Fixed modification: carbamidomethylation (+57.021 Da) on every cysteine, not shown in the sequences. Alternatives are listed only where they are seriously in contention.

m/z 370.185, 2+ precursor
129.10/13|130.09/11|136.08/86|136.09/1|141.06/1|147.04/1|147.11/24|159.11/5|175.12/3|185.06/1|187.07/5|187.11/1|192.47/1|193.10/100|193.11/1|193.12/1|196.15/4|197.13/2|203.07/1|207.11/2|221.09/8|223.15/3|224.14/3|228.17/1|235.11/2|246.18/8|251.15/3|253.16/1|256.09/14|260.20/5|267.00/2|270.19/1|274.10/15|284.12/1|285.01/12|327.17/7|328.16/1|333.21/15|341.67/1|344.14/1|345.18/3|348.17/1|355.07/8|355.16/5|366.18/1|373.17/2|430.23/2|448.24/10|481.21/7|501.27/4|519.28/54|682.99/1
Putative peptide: GYADSVK
Reliability: high, 99%
Modified residues: none
Formula: C32H50N8O12
Calculated monoisotopic mass: 738.3548 Da
Share of listed intensity explained: 82%
Backbone bonds with an ion: 6 of 6
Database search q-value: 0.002
Peptide ends: one end was not made by the enzyme
Residues the ladder does not order: none
Peaks accounted for: a2 = 193.10; imm(Y) = 136.08; y5 = 519.28; y1 = 147.11; y3 = 333.21; internal ADS = 274.10; internal ADS-H2O = 256.09; y1-H2O = 129.10; y1-NH3 = 130.09; y4 = 448.24; y2 = 246.18; b2 = 221.09; internal AD = 187.07; internal SV-CO = 159.11; y5-H2O = 501.27; internal ADSV = 373.17; internal YA-CO = 207.11; internal YA = 235.11; y4-H2O = 430.23; internal SV = 187.11; internal DS = 203.07; y6(2+) = 341.67; internal DS-H2O = 185.06; y2-H2O = 228.17

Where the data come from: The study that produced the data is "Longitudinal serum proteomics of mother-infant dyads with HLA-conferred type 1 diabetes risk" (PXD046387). The sample was sourced from Homo sapiens. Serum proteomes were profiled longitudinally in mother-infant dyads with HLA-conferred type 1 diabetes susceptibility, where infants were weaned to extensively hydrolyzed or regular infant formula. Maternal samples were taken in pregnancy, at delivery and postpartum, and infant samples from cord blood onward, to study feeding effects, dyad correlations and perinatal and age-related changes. Recorded for this sample: material: cord blood serum; clinical group: HLA-conferred type 1 diabetes risk; time: birth. Enzyme: trypsin. Acquisition: HCD on Q Exactive HF.